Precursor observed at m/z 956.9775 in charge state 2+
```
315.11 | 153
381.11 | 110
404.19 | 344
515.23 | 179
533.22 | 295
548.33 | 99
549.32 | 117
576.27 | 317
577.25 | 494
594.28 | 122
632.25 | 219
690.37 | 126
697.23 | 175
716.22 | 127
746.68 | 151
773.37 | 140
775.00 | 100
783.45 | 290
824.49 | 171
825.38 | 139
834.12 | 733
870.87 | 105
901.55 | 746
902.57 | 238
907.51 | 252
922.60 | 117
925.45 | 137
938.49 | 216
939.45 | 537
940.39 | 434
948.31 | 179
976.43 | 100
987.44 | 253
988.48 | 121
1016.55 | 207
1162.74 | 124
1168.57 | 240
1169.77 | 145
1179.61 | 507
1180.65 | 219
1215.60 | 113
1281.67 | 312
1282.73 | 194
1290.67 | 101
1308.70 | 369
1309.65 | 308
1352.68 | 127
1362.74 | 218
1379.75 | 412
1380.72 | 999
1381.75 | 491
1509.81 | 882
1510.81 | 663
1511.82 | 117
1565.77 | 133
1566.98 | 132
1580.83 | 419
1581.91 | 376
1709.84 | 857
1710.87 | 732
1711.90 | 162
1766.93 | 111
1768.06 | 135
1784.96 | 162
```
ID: VFTWAEYDRIVEAEGK
How sure: near certain
Not ruled out: none found
Calculated mass: 1911.9367 Da
Precursor error: +2.0 ppm
Cleavages seen: 15 of 15
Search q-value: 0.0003
From protein: Isocitrate dehydrogenase [NADP] (HNR31_000536, A0A7V9Z4B3)
Taxon: Thermaerobacillus caldiproteolyticus
Measured neutral mass: 1911.940 Da
Stretches of unproven order: none
Ions assigned:
| m/z | ion |
|---|---|
| 1380.72 | b11 |
| 1509.81 | b12 |
| 1709.84 | b14 |
| 901.55 | y8 |
| 834.12 | y14 2+ |
| 1710.87 | b14 isotope |
| 1510.81 | b12 isotope |
| 1179.61 | y10 |
| 1381.75 | b11 isotope |
| 1580.83 | b13 |
| 1379.75 | y12 |
| 1581.91 | b13 isotope |
| 1308.70 | y11 |
| 404.19 | y4 |
| 1281.67 | b10 |
| 1309.65 | y11 isotope |
| 533.22 | y5 |
| 783.45 | y13 2+ |
| 907.51 | y15 2+ |
| 1168.57 | b9 |
| 902.57 | y8 isotope |
| 1180.65 | y10 isotope |
| 632.25 | y6 |
| 1362.74 | b11-H2O |
| 1016.55 | y9 |
| 1282.73 | b10 isotope |
| 515.23 | y5-H2O |
| 948.31 | parent-H2O 2+ |
| 315.11 | y3-H2O |
| 1169.77 | b9 isotope |
| 1768.06 | b15 isotope |
| 1565.77 | y13 |
| 1352.68 | a11 |
| 690.37 | y12 2+ |
| 1766.93 | b15 |
| 1290.67 | y11-H2O |

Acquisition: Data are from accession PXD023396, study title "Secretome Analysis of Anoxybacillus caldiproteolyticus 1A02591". The sample was sourced from Thermaerobacillus caldiproteolyticus. Experimental condition: strain: 1A02591; material: culture supernatant (secretome); medium: casein medium (0.3% casein, 0.2% yeast extract, artificial seawater, pH 7.5); time: 12 h growth at 55°C; extract: TCA/acetone precipitated proteins, trypsin digest; genome: JAEILW000000000. The enzyme used for digestion was trypsin. The instrument in this experiment was LTQ Orbitrap Elite; ions were fragmented by CID. Low-resolution MS/MS; allow 0.5 m/z on fragment masses.